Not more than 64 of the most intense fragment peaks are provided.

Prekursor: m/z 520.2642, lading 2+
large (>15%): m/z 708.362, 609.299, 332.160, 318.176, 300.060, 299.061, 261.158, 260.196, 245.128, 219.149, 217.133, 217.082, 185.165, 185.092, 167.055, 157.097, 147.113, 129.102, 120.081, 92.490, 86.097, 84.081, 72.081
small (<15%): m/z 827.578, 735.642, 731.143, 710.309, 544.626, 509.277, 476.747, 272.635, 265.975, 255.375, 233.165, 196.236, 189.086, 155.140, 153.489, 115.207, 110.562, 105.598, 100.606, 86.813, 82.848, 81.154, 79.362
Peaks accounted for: 147.113 y1, 261.158 y2, 318.176 y3, 609.299 y6, 708.362 y7, 476.747 y9^2+, 185.092 b2, 332.160 b3, 129.102 y1-H2O, 157.097 a2, 217.133 internal PF-CO, 245.128 internal PF, 72.081 immonium V, 84.081 immonium K-NH3, 120.081 immonium F
Ranked matches:
* SPFVGYAGNK 0.99
PTMs: none | Molecular formula: C48H70N12O14 | Error: +0.4 ppm | Bonds covered: 7 of 9 | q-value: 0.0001 | Species: Sparus aurata | Observed mass: 1038.514 Da

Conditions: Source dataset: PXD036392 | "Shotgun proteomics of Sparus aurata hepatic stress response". Sample: Sparus aurata. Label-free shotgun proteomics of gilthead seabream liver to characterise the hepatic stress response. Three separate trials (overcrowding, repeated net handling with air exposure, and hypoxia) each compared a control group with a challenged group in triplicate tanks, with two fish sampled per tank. Sample conditions: material: liver; trial: net handling; time: 45 days. Digestion protease: trypsin. Spectrometer: Q Exactive.